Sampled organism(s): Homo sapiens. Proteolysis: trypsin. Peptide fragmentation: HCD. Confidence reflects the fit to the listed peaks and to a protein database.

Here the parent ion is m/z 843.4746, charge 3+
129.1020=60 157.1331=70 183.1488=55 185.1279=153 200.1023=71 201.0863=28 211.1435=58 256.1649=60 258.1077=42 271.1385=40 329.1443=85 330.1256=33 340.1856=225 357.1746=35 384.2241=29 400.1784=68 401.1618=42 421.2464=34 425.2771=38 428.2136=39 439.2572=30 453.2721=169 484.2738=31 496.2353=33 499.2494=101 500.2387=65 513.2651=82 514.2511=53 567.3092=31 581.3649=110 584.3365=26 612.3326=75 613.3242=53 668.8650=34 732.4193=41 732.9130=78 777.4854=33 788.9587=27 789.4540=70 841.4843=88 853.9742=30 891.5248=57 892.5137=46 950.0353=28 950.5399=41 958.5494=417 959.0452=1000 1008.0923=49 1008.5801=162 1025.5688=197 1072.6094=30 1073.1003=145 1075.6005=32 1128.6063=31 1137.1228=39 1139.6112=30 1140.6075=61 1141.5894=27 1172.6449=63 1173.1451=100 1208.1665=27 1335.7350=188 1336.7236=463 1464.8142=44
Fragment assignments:
y7+	841.4843
y7++	421.2464
y9+	1025.5688
y10+	1140.6075
y12+	1336.7236
y12++	668.8650
y13+	1464.8142
y13++	732.9130
y14++	789.4540
y15++	853.9742
y17++	959.0452
y18++	1008.5801
y19++	1073.1003
y20++	1137.1228
y21++	1172.6449
y22++	1208.1665
b2+	185.1279
b3+	256.1649
b4+	384.2241
b5+	513.2651
b6+	612.3326
y17-H2O++	950.0353
y17-NH3++	950.5399
y20-NH3++	1128.6063
b5-NH3+	496.2353
a2+	157.1331
a6+	584.3365
int. PI-CO	183.1488
int. AQ	200.1023
int. PI	211.1435
int. QE	258.1077
int. AAQ	271.1385
int. AQE	329.1443
int. PIE	340.1856
int. QEV	357.1746
int. AQEV	428.2136
int. EVPI	439.2572
int. PIEI	453.2721
int. PIEIK	581.3649
y21++ isotope	1173.1451
Leading candidate: IAAQEVPIEIKPVN[+0.9840]PSPLSQLQR (99%)
Mods: deamidation on N14
Calculated mass: 2527.4010 Da
Explained intensity: 73%
Cleavages seen: 13 of 22
Taxon: Homo sapiens
Observed mass: 2527.402 Da